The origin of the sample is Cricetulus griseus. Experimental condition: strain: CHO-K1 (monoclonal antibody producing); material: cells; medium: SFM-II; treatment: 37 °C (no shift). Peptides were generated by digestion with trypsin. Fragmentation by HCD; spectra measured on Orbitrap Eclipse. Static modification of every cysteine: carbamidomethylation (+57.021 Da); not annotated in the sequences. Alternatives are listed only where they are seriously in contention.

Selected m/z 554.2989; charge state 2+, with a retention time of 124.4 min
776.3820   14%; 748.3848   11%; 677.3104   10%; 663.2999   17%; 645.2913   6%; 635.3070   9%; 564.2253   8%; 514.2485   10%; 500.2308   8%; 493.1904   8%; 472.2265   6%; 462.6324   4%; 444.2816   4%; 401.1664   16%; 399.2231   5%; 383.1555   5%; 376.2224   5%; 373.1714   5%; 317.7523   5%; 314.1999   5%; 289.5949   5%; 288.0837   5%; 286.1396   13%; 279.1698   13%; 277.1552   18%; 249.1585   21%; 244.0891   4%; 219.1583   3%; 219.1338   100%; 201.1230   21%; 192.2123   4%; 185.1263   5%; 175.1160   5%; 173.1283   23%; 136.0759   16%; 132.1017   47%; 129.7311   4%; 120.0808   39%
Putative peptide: IYVDDGLISL
Confidence: 0.99
Other possibilities: none
Modifications: none | Formula: C51H82N10O17 | Calculated monoisotopic mass: 1106.5859 Da | Mass error: -2.4 ppm | Share of listed intensity explained: 65% | Bond coverage: 6 of 9 | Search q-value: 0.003 | Precursor neutral mass: 1106.583 Da | Residues the ladder does not order: I1-Y2, D4-G6
Assignments: 132.1017 = y1, 136.0759 = immonium Y, 201.1230 = y2-H2O, 219.1338 = y2, 249.1585 = a2, 277.1552 = b2, 286.1396 = int. DGL, 288.0837 = int. DDG, 376.2224 = b3, 399.2231 = int. DGLI, 401.1664 = int. DDGL, 493.1904 = int. YVDD, 635.3070 = a6, 645.2913 = b6-H2O, 663.2999 = b6, 748.3848 = a7, 776.3820 = b7